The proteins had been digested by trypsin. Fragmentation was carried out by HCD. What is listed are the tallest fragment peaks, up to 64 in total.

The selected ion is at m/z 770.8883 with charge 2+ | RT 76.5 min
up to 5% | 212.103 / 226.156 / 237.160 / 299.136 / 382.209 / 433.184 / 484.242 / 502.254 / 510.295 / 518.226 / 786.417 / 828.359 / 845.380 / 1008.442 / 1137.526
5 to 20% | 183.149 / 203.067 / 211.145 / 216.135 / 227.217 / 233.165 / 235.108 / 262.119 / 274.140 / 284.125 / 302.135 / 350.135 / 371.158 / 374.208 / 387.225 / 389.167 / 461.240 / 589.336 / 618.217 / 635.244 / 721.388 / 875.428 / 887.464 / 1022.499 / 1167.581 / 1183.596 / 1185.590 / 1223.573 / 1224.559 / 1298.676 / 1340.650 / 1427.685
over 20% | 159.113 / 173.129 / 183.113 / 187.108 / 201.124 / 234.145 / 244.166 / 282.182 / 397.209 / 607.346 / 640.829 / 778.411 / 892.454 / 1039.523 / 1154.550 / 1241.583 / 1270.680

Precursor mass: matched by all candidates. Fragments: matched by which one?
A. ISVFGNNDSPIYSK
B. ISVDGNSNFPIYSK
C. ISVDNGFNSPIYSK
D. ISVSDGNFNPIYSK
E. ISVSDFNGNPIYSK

It's E: ISVSDFNGNPIYSK. Matches among the b and y ions: 8 for A, 8 for B, 8 for C, 13 for D and 15 for E.

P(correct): 99%
Identified fragments: 159.113 -> internal SV-CO, 173.129 -> a2, 183.113 -> b2-H2O, 183.149 -> internal PI-CO, 187.108 -> internal SV, 201.124 -> b2, 203.067 -> internal SD, 211.145 -> internal PI, 212.103 -> internal NP, 216.135 -> y2-H2O, 234.145 -> y2, 262.119 -> internal FN, 274.140 -> internal SVS, 282.182 -> b3-H2O, 284.125 -> internal VSD-H2O, 302.135 -> internal VSD, 350.135 -> internal SDF, 374.208 -> internal PIY, 382.209 -> internal GNPI, 387.225 -> b4, 389.167 -> internal SVSD, 397.209 -> y3, 433.184 -> internal FNGN, 461.240 -> internal PIYS, 484.242 -> b5-H2O, 502.254 -> b5, 510.295 -> y4, 589.336 -> y5-H2O, 607.346 -> y5, 721.388 -> y6, 778.411 -> y7, 875.428 -> y8-NH3, 892.454 -> y8, 1022.499 -> y9-NH3, 1039.523 -> y9, 1137.526 -> y10-NH3, 1154.550 -> y10, 1223.573 -> y11-H2O, 1224.559 -> y11-NH3, 1241.583 -> y11, 1340.650 -> y12, 1427.685 -> y13